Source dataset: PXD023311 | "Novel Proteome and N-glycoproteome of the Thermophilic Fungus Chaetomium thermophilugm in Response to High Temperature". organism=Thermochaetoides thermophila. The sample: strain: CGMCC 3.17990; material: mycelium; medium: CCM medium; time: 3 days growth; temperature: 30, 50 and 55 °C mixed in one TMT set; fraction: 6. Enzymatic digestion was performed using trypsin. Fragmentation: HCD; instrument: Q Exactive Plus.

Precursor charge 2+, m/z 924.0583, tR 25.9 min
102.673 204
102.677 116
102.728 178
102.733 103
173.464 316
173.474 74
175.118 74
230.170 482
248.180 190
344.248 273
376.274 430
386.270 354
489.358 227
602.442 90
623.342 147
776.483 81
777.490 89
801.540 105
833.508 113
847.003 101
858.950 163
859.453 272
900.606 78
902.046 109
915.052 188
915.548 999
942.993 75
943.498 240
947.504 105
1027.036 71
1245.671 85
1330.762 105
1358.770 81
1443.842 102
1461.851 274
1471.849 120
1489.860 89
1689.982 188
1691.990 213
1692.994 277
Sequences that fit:
  (tmt)-RPFTSEVAQILK(tmt) - 99%
Elemental formula: C79[13C]8H145N19[15N]2O22 | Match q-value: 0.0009 | Source protein: Putative VAMP-associated protein (CTHT_0063680, G0SEG6) | Position in protein: 14-25 | Taxon: Chaetomium thermophilum | Residues whose order the peaks leave open: P2-E6, A8-Q9
Marked peaks:
y1+ 376.274
y2+ 489.358
y3+ 602.442
y5+ 801.540
y6+ 900.606
y11+ 1461.851
b1+ 386.270
b6+ 947.504
b9+ 1245.671
b9++ 623.342
b10+ 1358.770
b11+ 1471.849
y11-H2O+ 1443.842
a10+ 1330.762
parent-H2O++ 915.052
parent-NH3++ 915.548
tag ion 230.170